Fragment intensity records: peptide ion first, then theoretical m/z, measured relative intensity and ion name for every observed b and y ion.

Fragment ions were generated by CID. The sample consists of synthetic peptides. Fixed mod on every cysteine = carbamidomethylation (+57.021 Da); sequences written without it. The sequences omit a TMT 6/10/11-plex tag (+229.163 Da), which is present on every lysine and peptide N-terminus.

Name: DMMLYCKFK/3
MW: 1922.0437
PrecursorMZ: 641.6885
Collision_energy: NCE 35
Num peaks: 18
188.642 3 y1++
345.197 66 b1
376.276 50 y1
440.805 2 y3++
476.238 34 b2
523.344 56 y2
607.278 54 b3
658.894 47 y6++
700.861 46 b7++
720.362 55 b4
724.414 51 y7++
774.395 35 b8++
789.934 100 y8++
1040.633 14 y4
1043.456 11 b6
1203.696 11 y5
1316.780 2 y6
1400.714 1 b7

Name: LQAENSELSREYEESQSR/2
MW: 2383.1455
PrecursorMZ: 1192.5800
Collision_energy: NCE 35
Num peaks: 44
343.254 5 b1
390.210 2 y3
471.313 17 b2
477.242 36 y4
542.350 12 b3
606.284 35 y5
671.393 32 b4
679.367 2 b10++
692.329 3 y11++
735.327 6 y6
743.889 2 b11++
756.850 1 y12++
785.435 17 b5
800.366 2 y13++
825.420 2 b12++
857.387 21 y14++
872.468 13 b6
889.942 10 b13++
898.390 35 y7
921.909 3 y15++
954.463 17 b14++
957.427 9 y16++
997.979 5 b15++
1001.510 42 b7
1021.456 6 y17++
1027.433 22 y8
1062.008 18 b16++
1105.524 49 b17++
1114.594 100 b8
1183.534 62 y9
1201.626 6 b9
1270.566 4 y10
1357.727 12 b10
1383.650 24 y11
1486.770 23 b11
1512.693 4 y12
1599.724 5 y13
1649.833 7 b12
1713.767 15 y14
1778.876 38 b13
1842.810 1 y15
1907.918 41 b14
1913.847 1 y16
1994.950 4 b15

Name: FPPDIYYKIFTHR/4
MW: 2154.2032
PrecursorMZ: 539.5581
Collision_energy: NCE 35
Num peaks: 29
175.119 6 y1
280.651 4 y4++
312.178 3 y2
337.193 6 y5++
377.239 19 b1
398.571 14 y7+++
413.226 24 y3
452.926 36 y8+++
474.291 6 b2
490.620 33 y9+++
515.822 65 y6++
528.963 8 y10+++
560.294 37 y4
561.314 13 y11+++
571.344 1 b3
593.665 2 y12+++
597.353 100 y7++
661.038 3 b12+++
673.378 24 y5
678.885 83 y8++
686.371 52 b4
735.427 11 y9++
741.924 42 b8++
792.940 4 y10++
798.466 8 b9++
799.455 63 b5
872.000 1 b10++
922.524 7 b11++
962.518 12 b6

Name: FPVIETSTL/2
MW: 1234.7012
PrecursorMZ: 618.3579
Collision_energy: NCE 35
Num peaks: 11
233.150 43 y2
377.239 29 b1
421.229 29 y4
550.272 43 y5
573.360 43 b3
663.356 29 y6
686.444 57 b4
815.486 71 b5
859.477 29 y8
916.534 57 b6
1003.566 100 b7

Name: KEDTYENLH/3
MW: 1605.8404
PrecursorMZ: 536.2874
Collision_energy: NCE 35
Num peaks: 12
156.077 5 y1
269.161 2 y2
358.739 2 b2++
416.252 14 b3++
466.776 2 b4++
510.717 1 y8++
548.308 4 b5++
612.829 16 b6++
669.851 100 b7++
716.471 1 b2
726.393 98 b8++
776.357 3 y6

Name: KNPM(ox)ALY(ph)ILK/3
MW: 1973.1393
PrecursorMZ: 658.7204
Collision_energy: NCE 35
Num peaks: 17
351.239 5 b2++
376.276 7 y1
399.766 3 b3++
473.283 3 b4++
489.360 5 y2
508.802 4 b5++
565.344 4 b6++
587.428 3 b1
602.444 4 y3
637.345 100 y8++
686.859 4 b7++
701.471 2 b2
743.401 4 b8++
799.943 2 b9++
845.474 3 y4
958.558 3 y5
1029.595 28 y6

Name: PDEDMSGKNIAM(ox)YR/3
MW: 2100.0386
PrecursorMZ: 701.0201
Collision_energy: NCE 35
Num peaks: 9
442.250 40 b2
669.339 20 y5
686.319 100 b4
708.370 40 y10++
716.861 20 b9++
808.921 40 b11++
830.405 60 y12++
882.439 20 b12++
904.392 40 b6

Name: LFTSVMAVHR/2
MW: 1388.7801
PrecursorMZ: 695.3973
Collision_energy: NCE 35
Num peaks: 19
312.178 3 y2
343.254 51 b1
411.246 9 y3
482.283 14 y4
490.323 46 b2
524.274 7 y9++
591.370 16 b3
608.341 17 b9++
613.324 10 y5
678.402 25 b4
712.392 14 y6
777.471 25 b5
799.424 27 y7
900.472 56 y8
908.511 24 b6
979.548 59 b7
1047.540 100 y9
1078.617 61 b8
1215.676 38 b9

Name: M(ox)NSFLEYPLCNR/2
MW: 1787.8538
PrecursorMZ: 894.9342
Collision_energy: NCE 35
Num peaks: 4
659.329 50 y5
822.393 100 y6
967.476 50 b6
1130.539 25 b7

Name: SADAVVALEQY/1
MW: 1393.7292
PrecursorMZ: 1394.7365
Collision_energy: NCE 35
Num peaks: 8
503.266 40 b3
574.303 36 b4
673.372 71 b5
772.440 87 b6
843.477 100 b7
956.561 83 b8
1085.604 99 b9
1213.663 83 b10

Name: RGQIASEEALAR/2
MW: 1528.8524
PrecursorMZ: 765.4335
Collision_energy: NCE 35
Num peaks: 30
246.156 8 y2
344.685 25 y6++
359.240 5 y3
386.271 27 b1
421.756 2 b6++
430.277 77 y4
480.261 2 y9++
486.277 10 b7++
544.291 2 y10++
550.799 40 b8++
559.320 55 y5
571.351 15 b3
572.801 18 y11++
586.317 83 b9++
642.859 65 b10++
678.378 62 b11++
684.435 18 b4
688.362 27 y6
755.473 32 b5
775.394 8 y7
842.505 8 b6
846.432 22 y8
959.516 15 y9
971.547 48 b7
1087.574 15 y10
1100.590 62 b8
1144.596 100 y11
1171.627 15 b9
1284.711 25 b10
1355.748 80 b11